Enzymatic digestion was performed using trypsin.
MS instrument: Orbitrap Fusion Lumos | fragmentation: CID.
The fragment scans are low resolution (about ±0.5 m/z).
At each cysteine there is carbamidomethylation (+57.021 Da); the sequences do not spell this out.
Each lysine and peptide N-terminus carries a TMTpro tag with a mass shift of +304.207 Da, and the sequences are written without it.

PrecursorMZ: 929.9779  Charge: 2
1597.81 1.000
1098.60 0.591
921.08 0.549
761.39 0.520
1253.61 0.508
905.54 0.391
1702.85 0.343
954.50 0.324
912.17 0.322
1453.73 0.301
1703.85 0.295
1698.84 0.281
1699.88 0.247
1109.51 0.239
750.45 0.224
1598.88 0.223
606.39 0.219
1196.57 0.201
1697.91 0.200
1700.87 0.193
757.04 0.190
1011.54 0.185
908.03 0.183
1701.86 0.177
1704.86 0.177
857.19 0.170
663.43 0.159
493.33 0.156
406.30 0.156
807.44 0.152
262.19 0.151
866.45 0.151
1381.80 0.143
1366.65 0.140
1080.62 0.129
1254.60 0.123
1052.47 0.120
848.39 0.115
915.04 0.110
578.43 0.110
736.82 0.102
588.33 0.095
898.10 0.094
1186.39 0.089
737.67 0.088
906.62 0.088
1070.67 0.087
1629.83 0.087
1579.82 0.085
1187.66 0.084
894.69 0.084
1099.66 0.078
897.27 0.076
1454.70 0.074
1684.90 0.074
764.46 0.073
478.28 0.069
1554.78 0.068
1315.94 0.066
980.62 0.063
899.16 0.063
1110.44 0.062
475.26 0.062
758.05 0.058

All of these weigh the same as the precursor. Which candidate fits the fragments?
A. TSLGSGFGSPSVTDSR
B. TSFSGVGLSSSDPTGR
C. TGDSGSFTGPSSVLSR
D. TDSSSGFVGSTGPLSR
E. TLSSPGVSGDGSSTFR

Answer: A

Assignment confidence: firm
Peak assignments:
y_2: 262.19
y_4: 478.28
y_7: 761.39
y_8: 848.39
y_9: 905.54
y_10: 1052.47
y_11: 1109.51
y_12: 1196.57
y_13: 1253.61
y_14: 1366.65
y_15: 1453.73
b_1: 406.30
b_2: 493.33
b_3: 606.39
b_4: 663.43
b_5: 750.45
b_6: 807.44
b_7: 954.50
b_8: 1011.54
b_9: 1098.60
b_12: 1381.80
b_14: 1597.81
b_15: 1684.90
b_2-H2O: 475.26
b_3-H2O: 588.33
b_9-H2O: 1080.62
b_14-H2O: 1579.82
a_3: 578.43
precursor-H2O(2+): 921.08
y_9 isotope: 906.62
b_9 isotope: 1099.66
y_11 isotope: 1110.44
y_13 isotope: 1254.60
y_15 isotope: 1454.70
b_14 isotope: 1598.88